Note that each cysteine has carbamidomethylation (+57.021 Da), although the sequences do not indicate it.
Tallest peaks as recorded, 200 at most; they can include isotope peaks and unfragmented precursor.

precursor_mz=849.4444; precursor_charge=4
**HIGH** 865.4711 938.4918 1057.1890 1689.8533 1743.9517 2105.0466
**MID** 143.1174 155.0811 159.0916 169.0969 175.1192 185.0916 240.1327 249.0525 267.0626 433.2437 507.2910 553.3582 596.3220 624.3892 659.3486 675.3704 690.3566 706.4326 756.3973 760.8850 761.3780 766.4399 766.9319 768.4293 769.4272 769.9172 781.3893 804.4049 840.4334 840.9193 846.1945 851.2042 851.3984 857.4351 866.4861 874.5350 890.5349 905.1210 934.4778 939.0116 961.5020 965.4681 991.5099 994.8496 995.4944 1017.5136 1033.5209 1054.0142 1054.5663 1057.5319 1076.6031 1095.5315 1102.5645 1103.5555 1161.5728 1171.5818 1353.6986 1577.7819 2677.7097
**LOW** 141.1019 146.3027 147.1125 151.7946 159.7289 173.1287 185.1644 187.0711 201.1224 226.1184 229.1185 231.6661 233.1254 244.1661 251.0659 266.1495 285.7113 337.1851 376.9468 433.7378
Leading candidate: KVADALTNAVAHVDDMPN[Deamidated]ALSALSDLHAHKLR (0.80)
Explained peaks: {"141.1019": "b3-H2O++", "175.1192": "y1", "433.7378": "b9-H2O++", "553.3582": "y4", "596.3220": "b12++", "624.3892": "y5", "760.8850": "b15++", "766.4399": "y14++", "866.4861": "b9-H2O", "874.5350": "y7", "995.4944": "y18++", "1076.6031": "y9", "1102.5645": "y20++", "1103.5555": "b22++", "1743.9517": "y16", "2105.0466": "y19"}

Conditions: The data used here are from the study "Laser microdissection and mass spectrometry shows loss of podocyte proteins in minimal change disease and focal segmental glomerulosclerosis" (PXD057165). Derived from Homo sapiens. Conditions of this sample: material: kidney glomeruli (laser-microdissected, FFPE biopsy); clinical group: minimal change disease. The peptides result from digestion with trypsin. Instrument | Q Exactive.